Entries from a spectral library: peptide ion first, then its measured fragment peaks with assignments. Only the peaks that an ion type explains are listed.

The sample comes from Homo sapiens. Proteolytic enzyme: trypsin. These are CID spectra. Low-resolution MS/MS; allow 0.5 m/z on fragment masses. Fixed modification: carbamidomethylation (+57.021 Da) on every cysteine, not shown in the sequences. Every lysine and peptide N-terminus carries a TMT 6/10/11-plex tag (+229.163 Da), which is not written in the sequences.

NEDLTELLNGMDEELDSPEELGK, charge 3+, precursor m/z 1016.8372
376.19 190 y1
433.24 656 y2
434.21 162 y2 isotope
494.76 134 y7^2
546.24 306 y3
547.24 81 y3 isotope
675.21 149 y4
701.15 238 b4
702.26 77 b4 isotope
730.34 76 b11^2
883.41 115 y6-18
889.34 73 y14^2
901.39 999 y6
902.47 657 y6 isotope
913.36 81 b6-18
917.16 251 b14^2
931.26 407 b6
932.22 218 b6 isotope
946.21 102 y15^2
973.60 225 b15^2
988.51 729 y7
989.58 315 y7 isotope
1003.28 89 y16^2
1044.43 427 b7
1045.39 277 b7 isotope
1074.73 537 b17^2
1103.36 401 y8
1157.48 472 b8
1216.55 219 y9
1217.71 151 y9 isotope
1271.58 293 b9
1337.36 83 b22^2
1345.57 72 y10
1459.76 227 b11
1460.70 247 b11 isotope
Estimated probability: 0.99

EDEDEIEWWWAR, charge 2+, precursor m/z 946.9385
474.28 559 b2
718.04 999 b4
804.34 807 y5
847.26 438 b5
933.55 386 y6
937.85 924 parent-18^2
960.22 229 b6
1046.31 289 y7
1089.28 642 b7
1175.63 811 y8
1275.54 319 b8
1290.58 343 y9
1419.64 424 y10
1420.66 351 y10 isotope
Estimated probability: 0.99

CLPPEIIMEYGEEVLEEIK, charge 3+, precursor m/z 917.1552
376.19 999 y1
377.20 160 y1 isotope
489.24 465 y2
490.20 119 y2 isotope
503.18 263 b2
618.45 343 y3
719.24 87 y10^2
738.18 86 b10^2
747.22 369 y4
842.48 104 y5-18
860.31 168 y5
861.15 76 y5 isotope
895.79 140 b13^2
939.25 144 b6
945.48 900 b14^2
959.37 84 y6
1002.03 485 b15^2
1052.41 214 b7
1066.56 278 b16^2 or y16-18^2
1131.17 322 b17^2
1187.62 520 b18^2
1312.60 245 b9
1313.60 91 b9 isotope
1475.69 202 b10
Estimated probability: 0.99

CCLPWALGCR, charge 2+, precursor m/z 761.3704
318.02 48 y2-17
362.19 110 a1
375.05 121 y3-17
390.21 195 b1
392.14 98 y3
488.18 117 y4-17
505.42 136 y4
522.21 132 a2
550.17 442 b2
551.19 54 b2 isotope
559.12 59 y5-17
635.23 326 a3
663.20 726 b3
664.40 104 b3 isotope
752.51 332 parent-18^2
859.29 999 y7
860.36 155 y7 isotope
946.53 320 b5
972.37 222 y8
999.34 53 b6-18
1017.52 449 b6
1130.48 335 b7
1131.46 58 b7 isotope
1132.72 373 y9
1187.50 92 b8
1347.57 90 b9
Estimated probability: 0.99

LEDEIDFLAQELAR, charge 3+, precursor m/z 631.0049
229.11 85 y2-17
246.10 571 y2
308.62 65 y5^2
343.23 56 b1
359.25 222 y3
474.44 104 y8^2
488.16 335 y4
531.99 111 y9^2
546.27 687 b7^2
587.06 96 b3
598.17 109 y5-18
602.83 894 b8^2
616.23 639 y5
617.27 133 y5 isotope
638.27 111 b9^2
669.25 166 y6-18
670.26 187 y6-17
687.19 999 y6
688.26 155 y6 isotope
716.17 160 b4
766.95 744 b11^2
800.32 212 y7
801.31 79 y7 isotope
823.44 634 b12^2
829.36 193 b5
858.86 410 b13^2
944.31 489 b6
945.33 139 b6 isotope
947.42 52 y8
1062.47 66 y9
1091.49 399 b7
1092.52 101 b7 isotope
1204.67 109 b8
1275.47 99 b9
Estimated probability: 0.99